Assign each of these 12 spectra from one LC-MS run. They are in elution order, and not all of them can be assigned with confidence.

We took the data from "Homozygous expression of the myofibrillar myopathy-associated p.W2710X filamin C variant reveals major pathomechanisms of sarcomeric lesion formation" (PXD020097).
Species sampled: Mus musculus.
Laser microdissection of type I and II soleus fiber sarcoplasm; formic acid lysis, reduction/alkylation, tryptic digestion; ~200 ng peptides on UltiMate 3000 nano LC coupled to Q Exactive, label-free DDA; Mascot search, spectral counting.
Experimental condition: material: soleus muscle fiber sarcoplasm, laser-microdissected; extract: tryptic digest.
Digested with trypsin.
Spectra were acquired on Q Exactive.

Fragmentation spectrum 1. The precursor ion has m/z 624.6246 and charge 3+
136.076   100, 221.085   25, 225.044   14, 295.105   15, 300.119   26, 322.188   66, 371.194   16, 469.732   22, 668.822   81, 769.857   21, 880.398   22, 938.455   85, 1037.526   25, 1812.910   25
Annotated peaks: 938.455 is y7, 469.732 is y7^2, 1037.526 is y8, 668.822 is y11^2, 769.857 is y13^2, 300.119 is internal SDP, 136.076 is Y immonium
Candidate: IGYSDPSDVPDKH(cam)C(cam)PK
Match confidence: 30%
Other contenders: IGYSDPSDVPDK(cam)HC(cam)PK (5%)
These differ only in where the modification sits.

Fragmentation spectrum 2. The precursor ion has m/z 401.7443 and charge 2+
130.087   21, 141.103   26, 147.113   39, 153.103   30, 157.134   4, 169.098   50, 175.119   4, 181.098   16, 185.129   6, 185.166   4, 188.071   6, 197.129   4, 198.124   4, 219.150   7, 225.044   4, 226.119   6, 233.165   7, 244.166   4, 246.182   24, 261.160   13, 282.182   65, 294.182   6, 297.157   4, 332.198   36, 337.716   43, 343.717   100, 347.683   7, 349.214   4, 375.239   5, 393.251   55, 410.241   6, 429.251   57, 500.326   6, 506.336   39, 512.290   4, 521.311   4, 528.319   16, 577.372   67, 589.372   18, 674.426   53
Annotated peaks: 147.113 is y1, 246.182 is y2, 393.251 is y3, 506.336 is y4, 577.372 is y5, 674.426 is y6, 337.716 is y6^2, 226.119 is b2, 297.157 is b3, 410.241 is b4, 130.087 is y1-NH3, 375.239 is y3-H2O, 198.124 is a2, 141.103 is internal PA-CO, 157.134 is internal AI-CO, 169.098 is internal PA, 185.129 is internal AI, 233.165 is internal IF-CO, 261.160 is internal IF, 282.182 is internal PAI, 332.198 is internal AIF, 429.251 is internal PAIF, 528.319 is internal PAIFV
Candidate: (cam)-APAIFVK
Match confidence: 85%
Other contenders: nothing close
Calculated monoisotopic mass: 801.4749 Da | From protein: Titin (Ttn, A2ASS6) | Location: 8754-8760

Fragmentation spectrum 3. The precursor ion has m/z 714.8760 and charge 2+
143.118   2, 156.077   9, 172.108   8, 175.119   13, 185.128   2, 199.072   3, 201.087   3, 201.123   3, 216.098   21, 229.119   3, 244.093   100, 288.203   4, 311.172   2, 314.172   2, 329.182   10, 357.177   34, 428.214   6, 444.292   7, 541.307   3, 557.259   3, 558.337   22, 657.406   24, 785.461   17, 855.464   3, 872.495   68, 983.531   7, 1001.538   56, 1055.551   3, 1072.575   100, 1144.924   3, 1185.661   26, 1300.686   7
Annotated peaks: 872.495 is y8, 1001.538 is y9, 428.214 is b3, 557.259 is b4, 216.098 is y2-H2O, 855.464 is y8-NH3, 983.531 is y9-H2O
Candidate: (cam)-QELEQALGIRNT
Match confidence: 25%
Other contenders: QE(cam)LEQALGIRNT (10%)
These differ only in where the modification sits.

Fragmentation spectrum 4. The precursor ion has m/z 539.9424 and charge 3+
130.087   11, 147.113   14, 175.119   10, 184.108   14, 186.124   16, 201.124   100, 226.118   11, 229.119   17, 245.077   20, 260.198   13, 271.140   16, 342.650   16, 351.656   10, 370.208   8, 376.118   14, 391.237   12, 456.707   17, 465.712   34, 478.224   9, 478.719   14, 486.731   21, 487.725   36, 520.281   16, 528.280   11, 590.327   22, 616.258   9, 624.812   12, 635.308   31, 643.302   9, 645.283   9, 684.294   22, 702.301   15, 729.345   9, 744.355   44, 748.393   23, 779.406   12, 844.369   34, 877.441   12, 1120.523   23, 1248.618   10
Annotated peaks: 147.113 is y1, 260.198 is y2, 391.237 is y3, 520.281 is y4, 635.308 is y5, 748.393 is y6, 877.441 is y7, 1120.523 is y9, 1248.618 is y10, 624.812 is y10^2, 271.140 is b2, 370.208 is b3, 130.087 is y1-NH3, 376.118 is internal DEM
Candidate: (cam)-VNVKNEEIDEMIK
Match confidence: 75%
Other contenders: nothing close

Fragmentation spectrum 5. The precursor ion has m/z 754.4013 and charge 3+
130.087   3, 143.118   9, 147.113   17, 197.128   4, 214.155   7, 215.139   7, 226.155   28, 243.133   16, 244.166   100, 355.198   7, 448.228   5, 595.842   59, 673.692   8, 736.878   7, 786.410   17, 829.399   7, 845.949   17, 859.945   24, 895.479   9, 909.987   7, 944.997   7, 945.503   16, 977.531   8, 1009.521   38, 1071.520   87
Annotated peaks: 147.113 is y1, 244.166 is y2, 977.531 is y9, 595.842 is y11^2, 673.692 is y18^3, 243.133 is b2, 1071.520 is b9, 736.878 is b13^2, 786.410 is b14^2, 859.945 is b15^2, 944.997 is b17^2, 1009.521 is b18^2, 130.087 is y1-NH3, 226.155 is y2-H2O, 355.198 is y3-H2O, 215.139 is a2, 214.155 is internal AK(me)
Candidate: IEAQNRPFDAK(me)TSVFVAEPK
Match confidence: 40%
Other contenders: nothing close

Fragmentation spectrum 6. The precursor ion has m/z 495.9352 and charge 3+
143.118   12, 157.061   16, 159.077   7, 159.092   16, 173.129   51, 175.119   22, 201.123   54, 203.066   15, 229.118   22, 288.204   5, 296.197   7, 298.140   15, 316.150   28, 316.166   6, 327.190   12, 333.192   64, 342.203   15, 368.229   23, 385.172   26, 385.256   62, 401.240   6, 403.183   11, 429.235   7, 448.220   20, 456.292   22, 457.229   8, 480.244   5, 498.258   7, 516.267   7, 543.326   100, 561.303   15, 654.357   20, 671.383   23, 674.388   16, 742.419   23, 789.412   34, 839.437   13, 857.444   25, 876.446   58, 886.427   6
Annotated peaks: 175.119 is y1, 288.204 is y2, 385.256 is y3, 456.292 is y4, 543.326 is y5, 671.383 is y6, 742.419 is y7, 857.444 is y8, 203.066 is b2, 316.150 is b3, 403.183 is b4, 516.267 is b5, 368.229 is y3-NH3, 654.357 is y6-NH3, 327.190 is y6-H2O^2, 839.437 is y8-H2O, 298.140 is b3-H2O, 385.172 is b4-H2O, 498.258 is b5-H2O, 159.077 is internal SA, 173.129 is internal IS-CO, 201.123 is internal IS, 229.118 is internal DI, 342.203 is internal LLD, 429.235 is internal DISL
Candidate: SDISLLDAQSAPLR
Match confidence: 99%
Other contenders: nothing close
Calculated monoisotopic mass: 1484.7835 Da | From protein: Beta-lactoglobulin (LGB, P02754) | Location: 43-56

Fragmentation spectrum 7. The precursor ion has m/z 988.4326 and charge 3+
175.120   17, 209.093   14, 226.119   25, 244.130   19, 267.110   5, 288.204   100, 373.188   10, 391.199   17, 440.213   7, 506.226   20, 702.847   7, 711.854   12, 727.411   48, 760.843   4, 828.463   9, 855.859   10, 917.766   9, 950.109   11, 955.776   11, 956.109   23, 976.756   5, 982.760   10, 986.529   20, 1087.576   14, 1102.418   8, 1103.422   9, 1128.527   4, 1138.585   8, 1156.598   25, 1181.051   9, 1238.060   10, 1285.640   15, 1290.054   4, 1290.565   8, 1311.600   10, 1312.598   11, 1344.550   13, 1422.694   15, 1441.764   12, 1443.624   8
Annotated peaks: 175.120 is y1, 288.204 is y2, 727.411 is y6, 828.463 is y7, 986.529 is y9, 1087.576 is y10, 760.843 is y13^2, 244.130 is b2, 391.199 is b3, 506.226 is b4, 1102.418 is b9, 1344.550 is b11, 1443.624 is b12, 1156.598 is y11-H3PO4, 1285.640 is y12-H3PO4, 1422.694 is y13-H3PO4, 711.854 is y13-H3PO4^2, 1238.060 is y22-H3PO4^2, 1311.600 is y23-H3PO4^2, 226.119 is b2-H2O, 373.188 is b3-H2O, 955.776 is prec-H3PO4^3, 982.760 is prec-NH3^3, 267.110 is internal HE, 440.213 is internal PNID, 956.109 is prec-H3PO4^3 iso1, 1103.422 is b9 iso1
Candidate: DKFDSC(cam)SFDLEVHES(ph)TGTTPNIDIR
Match confidence: 98%
Other contenders: nothing close
Calculated monoisotopic mass: 2962.2692 Da | From protein: Myosin-binding protein C, slow-type (Mybpc1, A0A571BEN1) | Location: 135-159

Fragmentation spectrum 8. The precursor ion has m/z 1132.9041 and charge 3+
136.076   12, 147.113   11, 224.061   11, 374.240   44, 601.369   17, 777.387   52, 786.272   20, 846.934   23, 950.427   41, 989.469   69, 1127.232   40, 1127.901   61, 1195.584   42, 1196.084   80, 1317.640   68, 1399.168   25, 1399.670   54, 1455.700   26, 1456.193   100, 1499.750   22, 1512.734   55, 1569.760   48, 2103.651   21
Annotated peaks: 147.113 is y1, 374.240 is y3, 601.369 is y5, 846.934 is y15^2, 777.387 is b6, 989.469 is b8, 1195.584 is b21^2, 1455.700 is b26^2, 1127.232 is prec-NH3^3, 136.076 is Y immonium, 1196.084 is b21^2 iso1
Candidate: (cam)-IRAESYPDSSTLVIDVAERDDSGVYNINLK
Match confidence: 35%
Other contenders: nothing close

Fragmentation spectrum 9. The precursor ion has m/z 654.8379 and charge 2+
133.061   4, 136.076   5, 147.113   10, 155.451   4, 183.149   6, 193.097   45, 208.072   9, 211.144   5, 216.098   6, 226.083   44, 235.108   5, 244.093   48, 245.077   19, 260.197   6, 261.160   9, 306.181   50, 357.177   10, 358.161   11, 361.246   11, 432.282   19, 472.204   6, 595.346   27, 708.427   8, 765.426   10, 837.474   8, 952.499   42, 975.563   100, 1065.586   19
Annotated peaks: 147.113 is y1, 260.197 is y2, 361.246 is y3, 432.282 is y4, 595.346 is y5, 708.427 is y6, 837.474 is y7, 952.499 is y8, 1065.586 is y9, 244.093 is b2, 357.177 is b3, 472.204 is b4, 226.083 is b2-H2O, 216.098 is a2, 235.108 is internal YA, 245.077 is internal DE, 358.161 is internal IDE, 136.076 is Y immonium
Candidate: (fo)-SQIDELYATIK
Match confidence: 90%
Other contenders: nothing close
Calculated monoisotopic mass: 1307.6609 Da | From protein: Long-chain-fatty-acid--CoA ligase 1 (Acsl1, P41216) | Location: 688-698

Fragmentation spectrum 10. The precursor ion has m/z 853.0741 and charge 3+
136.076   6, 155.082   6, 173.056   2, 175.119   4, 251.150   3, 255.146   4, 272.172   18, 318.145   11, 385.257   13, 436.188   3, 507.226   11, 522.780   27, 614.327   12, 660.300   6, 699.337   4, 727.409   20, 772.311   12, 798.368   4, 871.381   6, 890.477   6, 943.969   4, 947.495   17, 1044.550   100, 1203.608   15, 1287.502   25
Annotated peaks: 175.119 is y1, 272.172 is y2, 385.257 is y3, 614.327 is y5, 727.409 is y6, 890.477 is y7, 947.495 is y8, 1044.550 is y9, 522.780 is y9^2, 772.311 is b9, 871.381 is b10, 1287.502 is b14, 255.146 is y2-NH3, 155.082 is internal PG, 173.056 is internal N(deam)G, 318.145 is internal PGY, 660.300 is internal PGYLND, 136.076 is Y immonium
Candidate: AGAGEVN(deam)GDVGDEDLLPGYLNDIPR
Match confidence: 75%
Other contenders: nothing close

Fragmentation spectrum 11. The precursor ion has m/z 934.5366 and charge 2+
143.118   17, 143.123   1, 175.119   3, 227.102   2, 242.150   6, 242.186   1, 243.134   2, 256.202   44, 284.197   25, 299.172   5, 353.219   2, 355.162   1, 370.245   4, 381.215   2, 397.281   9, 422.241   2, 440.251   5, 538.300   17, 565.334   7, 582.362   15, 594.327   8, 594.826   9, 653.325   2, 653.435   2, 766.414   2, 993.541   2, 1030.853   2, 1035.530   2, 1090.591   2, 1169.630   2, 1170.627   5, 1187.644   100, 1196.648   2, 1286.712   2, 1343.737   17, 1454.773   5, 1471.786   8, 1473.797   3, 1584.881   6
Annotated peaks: 175.119 is y1, 538.300 is y4, 653.325 is y5, 766.414 is y6, 993.541 is y8, 1090.591 is y9, 1187.644 is y10, 594.327 is y10^2, 1286.712 is y11, 1343.737 is y12, 1471.786 is y13, 1584.881 is y14, 284.197 is b2, 397.281 is b3, 582.362 is b5, 1169.630 is y10-H2O, 1170.627 is y10-NH3, 1454.773 is y13-NH3, 565.334 is b5-NH3, 143.118 is a1, 256.202 is a2, 242.150 is internal LQ, 299.172 is internal LQG, 422.241 is internal PPNI, 594.826 is y10^2 iso1
Candidate: (cam)-LLLQGVPPNIIDSYLR
Match confidence: 70%
Other contenders: nothing close

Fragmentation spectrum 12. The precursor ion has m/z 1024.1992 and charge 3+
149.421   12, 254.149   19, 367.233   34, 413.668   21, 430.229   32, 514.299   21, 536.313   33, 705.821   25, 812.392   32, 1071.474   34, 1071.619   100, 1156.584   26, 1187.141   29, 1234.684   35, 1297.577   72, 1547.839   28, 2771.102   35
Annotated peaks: 430.229 is y4, 1071.619 is y9, 536.313 is y9^2, 1234.684 is y10, 1547.839 is y13, 812.392 is b7, 1071.474 is b10, 1297.577 is b12, 254.149 is internal PK(fo), 367.233 is internal PK(fo)L, 514.299 is internal PK(fo)LF
Candidate: SPWEQAIGSDPELLEALYPK(fo)LFKPEGK
Match confidence: 25%
Other contenders: SPWEQAIGSDPELLEALYPKLFK(fo)PEGK (10%)
These differ only in where the modification sits.